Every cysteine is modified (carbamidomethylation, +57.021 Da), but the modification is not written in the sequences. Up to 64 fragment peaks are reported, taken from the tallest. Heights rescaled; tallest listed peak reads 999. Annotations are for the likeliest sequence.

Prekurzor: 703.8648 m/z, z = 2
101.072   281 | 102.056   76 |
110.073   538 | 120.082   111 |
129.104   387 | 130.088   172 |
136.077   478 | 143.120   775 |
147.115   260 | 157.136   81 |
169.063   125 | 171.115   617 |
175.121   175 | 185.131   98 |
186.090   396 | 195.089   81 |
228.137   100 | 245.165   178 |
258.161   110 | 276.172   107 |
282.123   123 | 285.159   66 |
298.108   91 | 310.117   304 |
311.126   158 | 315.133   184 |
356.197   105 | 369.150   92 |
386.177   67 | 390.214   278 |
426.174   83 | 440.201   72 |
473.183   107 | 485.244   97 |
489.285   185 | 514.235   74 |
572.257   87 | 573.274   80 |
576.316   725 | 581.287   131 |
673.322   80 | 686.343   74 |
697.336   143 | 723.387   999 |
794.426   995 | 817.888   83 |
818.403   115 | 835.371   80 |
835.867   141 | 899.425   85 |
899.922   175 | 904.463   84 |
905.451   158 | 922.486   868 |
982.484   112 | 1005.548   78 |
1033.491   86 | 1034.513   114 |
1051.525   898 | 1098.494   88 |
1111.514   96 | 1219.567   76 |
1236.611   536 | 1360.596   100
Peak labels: 175.121 y1 +R; 276.172 y2 +T; 390.214 y3 +N; 489.285 y4 +V; 576.316 y5 +S; 723.387 y6 +F; 794.426 y7 +A; 922.486 y8 +Q; 1051.525 y9 +E; 1236.611 y11 +GQ; 171.115 b2 +AV; 228.137 b3 +G; 356.197 b4 +Q; 485.244 b5 +E; 258.161 y2-H2O; 905.451 y8-NH3; 1034.513 y9-NH3; 581.287 y10-H2O^2; 143.120 a2; 186.090 internal-GQ; 285.159 internal-VGQ; 315.133 internal-GQE; 101.072 imm Q; 102.056 imm E; 120.082 imm F
Suggested sequence: AVGQEQAFSVNTR - 0.99
Modified residues: none; Molecular formula: C59H95N19O21; Error: +14.2 ppm; Intensity explained: 63%; Cleavages seen: 11 of 12; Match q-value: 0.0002; Species: Homo sapiens; Termini: one end was not made by the enzyme; Residues whose order the peaks leave open: A1-V2

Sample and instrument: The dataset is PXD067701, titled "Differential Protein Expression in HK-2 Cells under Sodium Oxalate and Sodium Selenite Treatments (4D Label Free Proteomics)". Sample source (organism): Homo sapiens. The proteins had been digested by trypsin. The instrument was Q Exactive, and the fragmentation method was HCD.